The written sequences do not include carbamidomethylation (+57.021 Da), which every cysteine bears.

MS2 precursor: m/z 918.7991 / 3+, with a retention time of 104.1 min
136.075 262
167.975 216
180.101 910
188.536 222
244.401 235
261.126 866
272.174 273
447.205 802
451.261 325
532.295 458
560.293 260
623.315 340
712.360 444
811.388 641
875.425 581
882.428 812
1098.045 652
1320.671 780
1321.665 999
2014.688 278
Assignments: 451.261 is y3; 623.315 is y5; 811.388 is y7; 882.428 is y8; 1320.671 is y12; 1098.045 is y19++; 261.126 is b2; 447.205 is b3; 560.293 is b4; 532.295 is a4; 712.360 is internal PDTK(gg)GV; 136.075 is immonium Y; 1321.665 is y12 isotope
Suggested sequence: LM(ox)WIPDTK(gg)GVYPDLLATSGDYLR (good)
Chemical formula: C125H192N30O38S
Theoretical neutral mass: 2753.3735 Da
Error: +0.7 ppm
Intensity explained: 74%
Bond coverage: 8 of 22
Protein: DDB1- and CUL4-associated factor 7 (DCAF7, P61962)
Organism: Homo sapiens
Neutral mass: 2753.375 Da
Order taken from the database: L1-M2, P5-Y11, P12-L15, T17-S18, G19-D20, Y21-R23

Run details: Sample origin: Homo sapiens. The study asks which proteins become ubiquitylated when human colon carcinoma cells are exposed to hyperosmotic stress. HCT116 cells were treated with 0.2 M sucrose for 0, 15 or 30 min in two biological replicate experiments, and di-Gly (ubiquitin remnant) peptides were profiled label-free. Sample conditions: strain: HCT116; material: cells; health: colon carcinoma; treatment: untreated; dose: 0 M; time: 0 min; extract: di-Gly peptide enrichment of TUBE-captured ubiquitylated proteins. The proteins were cleaved with trypsin. Mass spectrometer: Q Exactive.